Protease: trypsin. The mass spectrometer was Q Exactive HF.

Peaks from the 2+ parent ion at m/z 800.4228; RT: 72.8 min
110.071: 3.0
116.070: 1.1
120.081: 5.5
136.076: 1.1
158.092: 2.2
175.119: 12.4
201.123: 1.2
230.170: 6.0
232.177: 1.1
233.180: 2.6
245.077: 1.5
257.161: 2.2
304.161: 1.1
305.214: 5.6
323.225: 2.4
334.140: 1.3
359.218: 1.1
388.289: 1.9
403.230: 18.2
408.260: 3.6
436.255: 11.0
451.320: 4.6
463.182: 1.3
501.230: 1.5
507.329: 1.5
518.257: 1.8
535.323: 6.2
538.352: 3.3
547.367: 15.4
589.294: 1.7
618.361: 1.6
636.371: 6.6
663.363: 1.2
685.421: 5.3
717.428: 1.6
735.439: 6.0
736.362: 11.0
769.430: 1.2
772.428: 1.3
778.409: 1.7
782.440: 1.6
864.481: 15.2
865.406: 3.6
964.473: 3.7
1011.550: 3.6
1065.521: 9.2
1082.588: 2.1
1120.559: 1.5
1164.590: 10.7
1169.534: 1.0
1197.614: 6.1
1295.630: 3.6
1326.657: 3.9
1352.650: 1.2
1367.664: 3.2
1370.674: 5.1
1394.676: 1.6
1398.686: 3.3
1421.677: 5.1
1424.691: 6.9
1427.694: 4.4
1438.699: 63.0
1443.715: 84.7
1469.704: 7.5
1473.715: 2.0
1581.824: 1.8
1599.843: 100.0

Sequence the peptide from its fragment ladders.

Since the precursor at m/z 800.4228 has charge 2+, its neutral mass is 1598.831 Da.

We read the y series from the C-terminus, starting from water plus a proton (19.018):
y1 175.119: +156.101 = R
y3 403.230: +228.111 = a gap, perhaps D + L/I, or E + V, or M + P
y4 518.257: +115.027 = D
y5 589.294: +71.037 = A
y6 736.362: +147.068 = F
y7 865.406: +129.044 = E
y8 964.473: +99.067 = V
y9 1065.521: +101.048 = T
y10 1164.590: +99.069 = V
Step from the final y ion to the whole peptide (MH+): 435.25 = M with the terminal +304.21

b ladder (N-terminus first), start = proton (1.007):
b1 436.255: +435.248 = M with the terminal +304.21
b2 535.323: +99.068 = V
b3 636.371: +101.048 = T
b4 735.439: +99.068 = V
b5 864.481: +129.042 = E
b6 1011.550: +147.069 = F
b7 1082.588: +71.038 = A
b8 1197.614: +115.026 = D
b9 1326.657: +129.043 = E
Difference between MH+ less water and the last b ion: 255.17 = a gap, perhaps R + V

Joining the ladders at b 1326.657 and y 175.119: 99.07 = V

The spectrum is assigned to [TMTpro]-MVTVEFADEVR, calculated mass 1598.830 Da.

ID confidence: 0.99
Matched peaks:
ion	m/z
F immonium	120.081
y1-17	158.092
y1	175.119
y2-17	257.161
whole tag	305.214
internal FAD	334.140
y3	403.230
a1	408.260
b1	436.255
internal EFAD	463.182
y4-17	501.230
a2	507.329
y4	518.257
b2	535.323
y5	589.294
b3-18	618.361
b3	636.371
b4-18	717.428
b4	735.439
y6	736.362
b5	864.481
y7	865.406
y8	964.473
b6	1011.550
y9	1065.521
b7	1082.588
y10	1164.590
b8	1197.614
b9	1326.657
precursor	1599.843